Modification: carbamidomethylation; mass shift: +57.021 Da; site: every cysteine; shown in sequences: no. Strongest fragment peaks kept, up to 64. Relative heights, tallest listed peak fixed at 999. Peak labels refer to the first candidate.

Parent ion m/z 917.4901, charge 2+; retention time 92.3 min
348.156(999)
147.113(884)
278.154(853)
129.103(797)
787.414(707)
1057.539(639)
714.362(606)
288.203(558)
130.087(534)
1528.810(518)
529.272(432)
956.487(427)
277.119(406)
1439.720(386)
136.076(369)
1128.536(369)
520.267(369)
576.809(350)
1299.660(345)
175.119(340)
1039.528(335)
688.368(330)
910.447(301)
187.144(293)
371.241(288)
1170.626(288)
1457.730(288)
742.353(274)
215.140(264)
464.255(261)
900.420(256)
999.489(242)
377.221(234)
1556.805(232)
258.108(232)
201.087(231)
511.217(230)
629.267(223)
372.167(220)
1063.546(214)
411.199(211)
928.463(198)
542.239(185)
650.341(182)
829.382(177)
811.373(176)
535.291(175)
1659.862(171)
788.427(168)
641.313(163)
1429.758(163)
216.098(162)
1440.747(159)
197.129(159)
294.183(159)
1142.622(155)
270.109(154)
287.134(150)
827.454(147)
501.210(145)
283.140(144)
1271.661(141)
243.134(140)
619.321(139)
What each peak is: 147.11: y1 | 278.15: y2 | 377.22: y3 | 464.26: y4 | 535.29: y5 | 215.14: b2 | 371.24: b3 | 714.36: b6 | 827.45: b7 | 956.49: b8 | 1057.54: b9 | 529.27: b9²⁺ | 1170.63: b10 | 1299.66: b11 | 650.34: b11²⁺ | 1457.73: b13 | 1556.81: b14 | 129.10: y1-H2O | 130.09: y1-NH3 | 197.13: b2-H2O | 1039.53: b9-H2O | 520.27: b9-H2O²⁺ | 576.81: b10-H2O²⁺ | 1439.72: b13-H2O | 187.14: a2 | 1142.62: a10 | 1271.66: a11 | 1528.81: a14 | 201.09: internal EA | 243.13: internal IE
Peptide: TIRPMDIETIEASVMK
Reliability: confident
PTMs: none; Error: +15.3 ppm; Matched intensity: 55%; Bonds covered: 12 of 15; Species: Felis catus

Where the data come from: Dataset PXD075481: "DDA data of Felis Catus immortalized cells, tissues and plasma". Organism(s): Felis catus. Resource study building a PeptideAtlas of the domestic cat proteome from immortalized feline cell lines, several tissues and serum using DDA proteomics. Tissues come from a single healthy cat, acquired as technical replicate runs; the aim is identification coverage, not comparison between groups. Conditions of this sample: material: brain tissue; health: healthy. The peptides come from proteins digested with trypsin. Acquisition details: instrument Q Exactive HF, fragmentation HCD.